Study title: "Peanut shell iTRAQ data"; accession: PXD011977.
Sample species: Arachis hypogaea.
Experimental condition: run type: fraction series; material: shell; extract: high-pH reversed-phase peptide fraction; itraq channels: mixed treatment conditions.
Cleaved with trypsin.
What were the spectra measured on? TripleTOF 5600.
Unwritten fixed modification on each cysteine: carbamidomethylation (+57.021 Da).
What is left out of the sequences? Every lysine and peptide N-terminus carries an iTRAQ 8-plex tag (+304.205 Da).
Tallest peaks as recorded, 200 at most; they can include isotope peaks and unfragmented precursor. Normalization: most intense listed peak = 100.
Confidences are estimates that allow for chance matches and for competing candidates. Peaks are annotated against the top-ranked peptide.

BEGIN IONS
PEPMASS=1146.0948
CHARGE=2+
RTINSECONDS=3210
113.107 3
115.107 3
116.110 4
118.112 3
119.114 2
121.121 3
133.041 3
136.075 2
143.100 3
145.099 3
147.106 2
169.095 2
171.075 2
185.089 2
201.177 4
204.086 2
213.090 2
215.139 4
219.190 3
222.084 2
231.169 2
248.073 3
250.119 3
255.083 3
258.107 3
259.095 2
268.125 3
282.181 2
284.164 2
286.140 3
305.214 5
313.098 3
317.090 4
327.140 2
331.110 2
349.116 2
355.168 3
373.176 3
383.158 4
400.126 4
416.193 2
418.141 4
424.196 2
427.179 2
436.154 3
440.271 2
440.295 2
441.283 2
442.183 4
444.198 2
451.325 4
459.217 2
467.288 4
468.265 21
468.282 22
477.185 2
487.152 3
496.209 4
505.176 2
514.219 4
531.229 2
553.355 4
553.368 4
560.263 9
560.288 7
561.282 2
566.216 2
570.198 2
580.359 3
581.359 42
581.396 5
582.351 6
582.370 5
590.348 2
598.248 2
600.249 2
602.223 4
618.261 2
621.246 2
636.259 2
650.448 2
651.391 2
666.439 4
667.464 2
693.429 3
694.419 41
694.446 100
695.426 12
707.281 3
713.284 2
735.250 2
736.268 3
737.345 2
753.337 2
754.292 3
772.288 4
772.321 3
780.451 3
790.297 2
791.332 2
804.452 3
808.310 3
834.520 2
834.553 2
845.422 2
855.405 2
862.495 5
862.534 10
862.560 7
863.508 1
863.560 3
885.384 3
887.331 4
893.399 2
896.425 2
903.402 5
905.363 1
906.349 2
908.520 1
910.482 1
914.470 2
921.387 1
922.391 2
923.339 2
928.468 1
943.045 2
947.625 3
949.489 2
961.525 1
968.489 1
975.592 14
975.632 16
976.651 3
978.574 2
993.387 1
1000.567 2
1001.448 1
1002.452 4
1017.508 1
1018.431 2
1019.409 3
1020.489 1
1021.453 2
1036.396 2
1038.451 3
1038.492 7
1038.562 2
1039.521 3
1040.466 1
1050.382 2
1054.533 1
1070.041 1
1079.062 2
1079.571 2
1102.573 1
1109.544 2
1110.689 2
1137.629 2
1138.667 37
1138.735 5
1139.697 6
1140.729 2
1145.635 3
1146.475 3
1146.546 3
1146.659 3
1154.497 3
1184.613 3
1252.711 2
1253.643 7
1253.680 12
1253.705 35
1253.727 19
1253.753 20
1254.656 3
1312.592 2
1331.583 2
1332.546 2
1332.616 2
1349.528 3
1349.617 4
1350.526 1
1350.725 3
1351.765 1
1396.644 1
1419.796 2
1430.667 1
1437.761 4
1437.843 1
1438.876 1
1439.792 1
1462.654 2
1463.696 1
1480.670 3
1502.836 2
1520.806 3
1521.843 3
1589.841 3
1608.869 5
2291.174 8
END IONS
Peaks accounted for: {"231.17": "y2 +LV", "753.34": "y7", "1038.49": "y10 +PST", "468.28": "b1 +Y", "581.36": "b2 +L", "694.45": "b3 +L", "862.53": "b5 +PA", "975.63": "b6 +L", "1138.67": "b7 +Y", "1253.71": "b8 +D", "1419.80": "b10-18", "1520.81": "b11-18", "553.37": "a2", "666.44": "a3", "947.63": "a6", "1110.69": "a7", "2291.17": "p", "215.14": "TL internal", "282.18": "LPA internal", "286.14": "PST internal", "349.12": "CST internal", "136.08": "Imm-Y", "305.21": "tag ion", "113.11": "tag reporter", "115.11": "tag reporter", "116.11": "tag reporter", "118.11": "tag reporter", "119.11": "tag reporter", "121.12": "tag reporter"}
Sequence: YLLPALYDPSTSSCSTLV
Confidence in the match: 0.90
PTMs: only the fixed ones | Molecular formula: C96[13C]7H163N22[15N]O33S | Mass error: +1.8 ppm | Bonds covered: 9 of 17 | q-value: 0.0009 | Protein's organism: Arachis hypogaea | Precursor neutral mass: 2290.175 Da | Residues the ladder does not order: P4-A5, P9-T11, S12-T16, L17-V18